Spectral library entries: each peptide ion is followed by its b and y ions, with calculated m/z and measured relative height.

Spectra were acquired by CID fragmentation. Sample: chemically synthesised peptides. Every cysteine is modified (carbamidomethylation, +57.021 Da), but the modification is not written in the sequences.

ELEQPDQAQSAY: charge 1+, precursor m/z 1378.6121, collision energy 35
468.209 1 y_4
500.235 1 b_4
539.246 1 y_5
597.288 1 b_5
667.305 5 y_6
712.315 2 b_6
782.332 7 y_7
840.373 16 b_7
879.384 100 y_8
911.411 30 b_8
1007.443 21 y_9
1039.469 34 b_9
1126.501 20 b_10
1136.485 12 y_10
1197.538 92 b_11
1249.570 1 y_11

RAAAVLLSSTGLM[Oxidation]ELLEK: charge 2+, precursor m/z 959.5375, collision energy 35
276.155 5 y_2
299.183 3 b_3
370.220 13 b_4
389.239 21 y_3
435.264 2 b_9 2+
469.288 27 b_5
502.324 38 y_4
514.298 7 b_11 2+
525.281 2 y_9 2+
568.797 3 y_10 2+
570.840 6 b_12 2+
582.372 39 b_6
612.313 8 y_11 2+
631.366 17 y_5
644.358 9 b_13 2+
668.855 11 y_12 2+
695.456 100 b_7
708.879 40 b_14 2+
725.397 10 y_13 2+
765.421 34 b_15 2+
774.931 9 y_14 2+
778.401 18 y_6
782.488 55 b_8
810.450 5 y_15 2+
821.963 19 b_16 2+
845.968 12 y_16 2+
869.520 36 b_9
881.487 4 y_17 2+
886.485 41 b_17 2+
891.486 15 y_7
948.507 49 y_8
970.568 29 b_10
1027.589 26 b_11
1049.555 14 y_9
1136.587 22 y_10
1140.674 63 b_12
1223.619 46 y_11
1287.709 24 b_13
1336.703 17 y_12
1416.752 48 b_14
1449.787 16 y_13
1529.836 41 b_15
1548.855 3 y_14
1619.892 4 y_15
1642.920 51 b_16
1761.967 6 y_17
1771.962 36 b_17

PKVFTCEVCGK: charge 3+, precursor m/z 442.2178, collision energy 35
147.113 1 y_1
182.586 1 y_3 2+
204.134 12 y_2
226.155 9 b_2
232.120 5 y_4 2+
287.173 9 b_5 2+
296.642 1 y_5 2+
325.223 6 b_3
364.165 44 y_3
367.189 16 b_6 2+
376.657 41 y_6 2+
427.181 15 y_7 2+
431.710 18 b_7 2+
463.233 87 y_4
472.292 17 b_4
481.244 7 b_8 2+
500.715 6 y_8 2+
550.249 9 y_9 2+
561.260 3 b_9 2+
573.340 11 b_5
589.770 2 b_10 2+
592.276 100 y_5
614.297 45 y_10 2+
733.370 5 b_6
752.307 30 y_6
853.354 5 y_7
862.413 6 b_7
961.481 2 b_8
1000.423 1 y_8
1099.491 1 y_9

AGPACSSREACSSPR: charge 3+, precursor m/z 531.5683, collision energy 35
175.119 1 y_1
180.106 1 y_3 2+
226.119 8 b_3
272.172 2 y_2
297.156 11 b_4
303.637 5 y_5 2+
339.155 1 y_6 2+
359.204 5 y_3
394.179 5 b_8 2+
403.677 1 y_7 2+
446.236 18 y_4
457.186 13 b_5
458.701 13 b_9 2+
481.727 8 y_8 2+
494.219 35 b_10 2+
525.243 37 y_9 2+
544.218 3 b_6
568.759 44 y_10 2+
574.235 20 b_11 2+
606.266 29 y_5
617.751 4 b_12 2+
631.250 3 b_7
648.775 100 y_11 2+
661.267 3 b_13 2+
677.304 6 y_6
684.293 53 y_12 2+
732.820 82 y_13 2+
761.330 11 y_14 2+
787.352 1 b_8
806.346 5 y_7
916.394 1 b_9
962.447 1 y_8
987.431 3 b_10
1234.494 1 b_12

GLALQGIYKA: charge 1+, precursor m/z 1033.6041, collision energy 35
355.234 9 b_4
381.213 22 y_3
483.293 17 b_5
494.297 11 y_4
540.314 23 b_6
551.319 100 y_5
653.398 56 b_7
679.377 20 y_6
792.461 57 y_7
816.461 77 b_8
863.499 28 y_8
944.556 48 b_9
976.583 2 y_9

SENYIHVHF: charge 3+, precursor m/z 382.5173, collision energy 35
152.076 1 y_2 2+
166.086 22 y_1
217.082 7 b_2
270.140 1 y_4 2+
303.145 1 y_2
326.682 1 y_5 2+
331.125 1 b_3
402.214 1 y_3
408.214 4 y_6 2+
422.203 1 b_7 2+
465.235 36 y_7 2+
490.733 100 b_8 2+
494.188 1 b_4
529.756 3 y_8 2+
539.273 3 y_4
607.272 1 b_5
652.357 2 y_5
744.331 1 b_6
815.420 1 y_6
843.400 1 b_7

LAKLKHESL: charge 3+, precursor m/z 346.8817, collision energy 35
110.071 1 immonium H
132.102 4 y_1
157.115 4 b_3 2+
185.128 3 b_2
219.134 2 y_2
243.121 1 y_4 2+
277.705 1 b_5 2+
307.169 1 y_5 2+
313.223 1 b_3
348.177 1 y_3
363.711 1 y_6 2+
410.756 6 b_7 2+
426.307 1 b_4
427.758 26 y_7 2+
454.272 43 b_8 2+
463.277 100 y_8 2+
485.235 2 y_4
554.402 1 b_5
613.330 1 y_5
691.461 1 b_6
726.414 2 y_6

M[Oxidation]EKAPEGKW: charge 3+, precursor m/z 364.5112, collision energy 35
167.100 2 y_2 2+
195.610 1 y_3 2+
203.094 1 b_3 2+
205.097 11 y_1
238.612 3 b_4 2+
260.132 2 y_4 2+
277.085 5 b_2
287.139 16 b_5 2+
308.658 100 y_5 2+
333.192 6 y_2
351.660 28 b_6 2+
380.171 1 b_7 2+
390.214 73 y_3
405.180 9 b_3
408.224 38 y_7 2+
444.218 12 b_8 2+
472.745 33 y_8 2+
476.217 42 b_4
519.256 26 y_4
573.270 1 b_5
616.309 16 y_5
687.346 5 y_6
702.313 2 b_6
759.334 1 b_7
815.441 1 y_7

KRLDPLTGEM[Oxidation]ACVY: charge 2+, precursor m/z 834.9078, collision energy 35
281.150 1 y_2
285.203 2 b_2
398.287 1 b_3
412.753 1 b_7 2+
441.180 4 y_3
441.264 4 b_8 2+
505.785 1 b_9 2+
512.217 1 y_4
513.314 78 b_4
579.303 1 b_10 2+
610.367 1 b_5
614.821 4 b_11 2+
659.253 2 y_5
694.837 29 b_12 2+
723.451 13 b_6
744.371 100 b_13 2+
770.860 3 y_13 2+
788.295 1 y_6
824.499 4 b_7
845.317 1 y_7
881.520 2 b_8
946.365 5 y_8
1010.563 9 b_9
1059.448 1 y_9
1156.501 62 y_10
1157.598 23 b_10
1228.635 7 b_11
1271.528 1 y_11
1384.612 1 y_12
1388.666 1 b_12
1487.734 1 b_13
1540.713 2 y_13

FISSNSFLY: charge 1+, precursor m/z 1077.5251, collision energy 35
348.192 3 b_3
435.224 1 b_4
442.234 5 y_3
529.266 2 y_4
549.267 12 b_5
636.299 27 b_6
643.309 4 y_5
730.341 29 y_6
783.367 52 b_7
817.373 24 y_7
896.451 100 b_8
930.457 1 y_8

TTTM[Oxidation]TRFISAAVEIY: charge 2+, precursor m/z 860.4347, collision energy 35
295.165 4 y_2
304.150 1 b_3
424.208 6 y_3
428.205 1 b_7 2+
451.186 1 b_4
523.276 5 y_4
528.263 1 b_9 2+
552.233 3 b_5
594.313 4 y_5
599.300 11 b_11 2+
635.346 7 y_11 2+
648.834 13 b_12 2+
665.350 4 y_6
708.334 5 b_6
713.356 100 b_13 2+
752.383 16 y_7
759.387 3 y_13 2+
769.898 94 b_14 2+
809.911 1 y_14 2+
855.403 1 b_7
865.467 1 y_8
968.487 21 b_8
1012.535 1 y_9
1055.519 8 b_9
1126.556 18 b_10
1168.636 2 y_10
1197.593 19 b_11
1269.684 1 y_11
1296.662 23 b_12
1416.719 1 y_12
1425.704 9 b_13
1517.767 1 y_13
1538.788 1 b_14